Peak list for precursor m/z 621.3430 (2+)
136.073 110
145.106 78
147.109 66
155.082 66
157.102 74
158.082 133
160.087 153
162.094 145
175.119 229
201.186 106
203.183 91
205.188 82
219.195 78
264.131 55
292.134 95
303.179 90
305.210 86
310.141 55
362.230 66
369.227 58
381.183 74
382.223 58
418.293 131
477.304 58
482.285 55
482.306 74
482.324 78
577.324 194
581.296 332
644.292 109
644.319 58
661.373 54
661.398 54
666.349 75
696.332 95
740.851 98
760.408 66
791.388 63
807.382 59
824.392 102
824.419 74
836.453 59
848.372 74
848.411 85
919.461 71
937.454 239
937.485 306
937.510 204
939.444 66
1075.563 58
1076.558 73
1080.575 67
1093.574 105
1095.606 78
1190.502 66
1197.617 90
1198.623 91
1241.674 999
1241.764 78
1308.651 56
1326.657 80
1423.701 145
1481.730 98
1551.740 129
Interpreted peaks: 175.12 is y1 +R, 581.30 is y5, 696.33 is y6 +D, 824.39 is y7 +Q, 418.29 is b1 +[iTRAQ8plex]-L, 661.37 is b3 +QD, 1241.67 is prec, 136.07 is Y immonium, 305.21 is whole tag
Interpretation: [iTRAQ8plex]-LQDSVGYR - 90%
Chemical formula: C47[13C]7H88N15[15N]O17
Theoretical neutral mass: 1240.6719 Da
Precursor mass error: -0.3 ppm
Share of listed intensity explained: 30%
Cleavages seen: 4 of 7
Protein match: Microsomal triglyceride transfer protein large subunit (MTTP, A0ABI7ZNJ9)
Location: 51-58
Measured neutral mass: 1240.671 Da

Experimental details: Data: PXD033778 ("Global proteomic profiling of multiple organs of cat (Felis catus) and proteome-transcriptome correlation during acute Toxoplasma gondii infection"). The sample was sourced from Felis catus. The sample: time: 7 days post-infection. The enzyme used for digestion was trypsin. Spectra were acquired on TripleTOF 5600.